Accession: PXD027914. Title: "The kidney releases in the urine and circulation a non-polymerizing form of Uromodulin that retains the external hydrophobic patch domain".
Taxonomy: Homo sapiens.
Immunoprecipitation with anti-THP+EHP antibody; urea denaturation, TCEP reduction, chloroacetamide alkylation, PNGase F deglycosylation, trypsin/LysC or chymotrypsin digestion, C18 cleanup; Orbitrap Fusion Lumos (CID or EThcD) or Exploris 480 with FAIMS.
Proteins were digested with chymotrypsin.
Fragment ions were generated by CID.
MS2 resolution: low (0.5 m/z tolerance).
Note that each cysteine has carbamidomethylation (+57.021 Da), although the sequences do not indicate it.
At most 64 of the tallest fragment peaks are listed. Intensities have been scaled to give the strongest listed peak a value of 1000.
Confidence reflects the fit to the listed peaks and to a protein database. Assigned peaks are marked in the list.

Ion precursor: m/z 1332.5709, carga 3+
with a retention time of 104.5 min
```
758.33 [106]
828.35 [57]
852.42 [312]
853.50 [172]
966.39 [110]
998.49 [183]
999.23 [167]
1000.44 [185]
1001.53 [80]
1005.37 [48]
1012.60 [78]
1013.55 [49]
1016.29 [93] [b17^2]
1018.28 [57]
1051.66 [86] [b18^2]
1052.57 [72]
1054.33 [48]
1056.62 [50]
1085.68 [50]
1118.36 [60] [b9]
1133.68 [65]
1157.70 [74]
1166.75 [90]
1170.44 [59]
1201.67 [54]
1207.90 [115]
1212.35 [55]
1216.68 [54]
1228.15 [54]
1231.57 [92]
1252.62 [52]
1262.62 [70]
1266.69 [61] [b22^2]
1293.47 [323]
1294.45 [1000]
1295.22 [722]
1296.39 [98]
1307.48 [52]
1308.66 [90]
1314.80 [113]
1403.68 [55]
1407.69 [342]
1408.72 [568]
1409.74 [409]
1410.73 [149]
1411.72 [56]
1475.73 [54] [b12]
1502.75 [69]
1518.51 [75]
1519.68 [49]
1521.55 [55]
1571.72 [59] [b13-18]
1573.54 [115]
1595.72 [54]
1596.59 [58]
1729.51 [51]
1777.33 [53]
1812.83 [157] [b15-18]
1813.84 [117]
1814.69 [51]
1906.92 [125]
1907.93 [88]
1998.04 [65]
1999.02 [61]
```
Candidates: {"CKKCDPTEVELDNQIVTATQSNICDEDSATETCY picked at isotope +1": 0.30, "CKKCDPTEVELDN(deam)QIVTATQSNICDEDSATETCY": 0.10, "CKKCDPTEVELDNQ(deam)IVTATQSNICDEDSATETCY": 0.05, "CKKCDPTEVELDNQIVTATQSN(deam)ICDEDSATETCY": 0.05}